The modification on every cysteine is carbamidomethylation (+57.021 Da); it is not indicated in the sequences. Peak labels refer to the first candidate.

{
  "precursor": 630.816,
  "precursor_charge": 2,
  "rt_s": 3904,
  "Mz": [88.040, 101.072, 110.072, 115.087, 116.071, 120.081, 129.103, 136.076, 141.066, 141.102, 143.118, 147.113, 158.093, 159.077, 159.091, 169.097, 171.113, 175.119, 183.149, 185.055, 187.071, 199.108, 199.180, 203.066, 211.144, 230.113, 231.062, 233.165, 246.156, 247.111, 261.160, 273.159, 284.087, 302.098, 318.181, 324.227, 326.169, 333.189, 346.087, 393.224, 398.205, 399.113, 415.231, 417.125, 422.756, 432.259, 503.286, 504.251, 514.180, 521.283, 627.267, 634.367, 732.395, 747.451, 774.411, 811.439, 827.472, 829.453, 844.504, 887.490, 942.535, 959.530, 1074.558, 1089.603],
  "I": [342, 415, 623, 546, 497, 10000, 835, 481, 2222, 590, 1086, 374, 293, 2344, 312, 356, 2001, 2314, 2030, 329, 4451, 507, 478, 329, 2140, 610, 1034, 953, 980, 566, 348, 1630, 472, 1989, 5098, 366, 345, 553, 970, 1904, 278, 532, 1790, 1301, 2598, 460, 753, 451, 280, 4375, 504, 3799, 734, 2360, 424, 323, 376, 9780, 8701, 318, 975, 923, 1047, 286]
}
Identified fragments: [(175.119, "y_1"), (246.156, "y_2"), (393.224, "y_3"), (521.283, "y_4"), (634.367, "y_5"), (747.451, "y_6"), (844.504, "y_7"), (422.756, "y_7 2+"), (959.530, "y_8"), (1074.558, "y_9"), (187.071, "b_2"), (302.098, "b_3"), (417.125, "b_4"), (514.180, "b_5"), (627.267, "b_6"), (158.093, "y_1-NH3"), (504.251, "y_4-NH3"), (827.472, "y_7-NH3"), (284.087, "b_3-H2O"), (399.113, "b_4-H2O"), (159.077, "a_2"), (183.149, "internal PL-CO"), (203.066, "internal DD-CO"), (211.144, "internal PL"), (231.062, "internal DD"), (324.227, "internal PLI"), (326.169, "internal DPL"), (346.087, "internal DDD"), (88.040, "imm(D)"), (101.072, "imm(Q)"), (120.081, "imm(F)")]
Rank 1: ADDDPLIQFAR - 90%
Formula: C55H85N15O19
Calculated mass: 1259.6146 Da
Cleavages seen: 9 of 10

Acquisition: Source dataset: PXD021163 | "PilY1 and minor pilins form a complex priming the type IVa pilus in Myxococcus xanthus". Organism: Myxococcus xanthus DK 1622. Sample details: strain: DK1622 derivative. Proteins were digested with trypsin. Acquisition was done on Q Exactive.